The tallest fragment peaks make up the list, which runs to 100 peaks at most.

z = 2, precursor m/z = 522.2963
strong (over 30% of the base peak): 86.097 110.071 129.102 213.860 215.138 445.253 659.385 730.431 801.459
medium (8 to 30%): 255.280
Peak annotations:
445.25: y4
659.39: y6 +TL
730.43: y7 +A
801.46: y8 +A
215.14: a2
86.10: imm. L/I
Peptide candidates:
1. ELAATLGVNR [fairly confident, 90%]
Formula: C44H78N14O15
Bond coverage: 4 of 9
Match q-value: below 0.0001

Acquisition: In terms of species, the sample is from Microbacterium sp. Shotgun proteomics of the bacterium Microbacterium sp. Viu2A exposed to 10 µM uranyl nitrate versus an unexposed control. Cells were sampled 30 min, 4 h and 24 h after exposure, and proteins were identified against a database derived from the strain's complete genome. Protease used: trypsin. Instrument | Q Exactive HF.